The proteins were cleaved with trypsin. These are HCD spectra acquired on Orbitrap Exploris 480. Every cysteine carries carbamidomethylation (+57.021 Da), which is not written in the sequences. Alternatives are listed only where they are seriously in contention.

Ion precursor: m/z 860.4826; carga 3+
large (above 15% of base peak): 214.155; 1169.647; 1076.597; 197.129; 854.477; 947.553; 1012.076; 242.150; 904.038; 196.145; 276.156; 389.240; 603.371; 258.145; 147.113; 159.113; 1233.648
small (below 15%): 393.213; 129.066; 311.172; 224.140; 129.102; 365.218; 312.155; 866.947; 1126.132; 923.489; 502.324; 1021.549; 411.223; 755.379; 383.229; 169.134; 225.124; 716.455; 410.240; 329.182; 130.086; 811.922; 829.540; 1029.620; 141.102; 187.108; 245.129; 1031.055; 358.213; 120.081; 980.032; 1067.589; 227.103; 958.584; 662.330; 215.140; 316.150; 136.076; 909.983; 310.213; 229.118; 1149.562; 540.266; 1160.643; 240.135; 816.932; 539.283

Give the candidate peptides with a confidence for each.
QISVEESPVRPSQLAELLTLIEK
Assignment confidence: 99%
Close rivals: none in contention

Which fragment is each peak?
147.113 y1; 276.156 y2; 389.240 y3; 502.324 y4; 603.371 y5; 716.455 y6; 829.540 y7; 958.584 y8; 1029.620 y9; 904.038 y16++; 947.553 y17++; 1012.076 y18++; 1076.597 y19++; 1126.132 y20++; 1169.647 y21++; 242.150 b2; 329.182 b3; 129.102 y1-H2O; 130.086 y1-NH3; 258.145 y2-H2O; 1067.589 y19-H2O++; 1160.643 y21-H2O++; 224.140 b2-H2O; 225.124 b2-NH3; 311.172 b3-H2O; 312.155 b3-NH3; 410.240 b4-H2O; 411.223 b4-NH3; 539.283 b5-H2O; 540.266 b5-NH3; 866.947 b16-H2O++; 923.489 b17-H2O++; 980.032 b18-H2O++; 1031.055 b19-NH3++; 214.155 a2; 854.477 p-H2O+++; 159.113 int SV-CO; 169.134 int PV-CO; 187.108 int SV; 197.129 int PV; 215.140 int LT; 229.118 int VE; 316.150 int SVE

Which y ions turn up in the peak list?
y1, y2, y3, y4, y5, y6, y7, y8, y9, y16, y17, y18, y19, y20 and y21.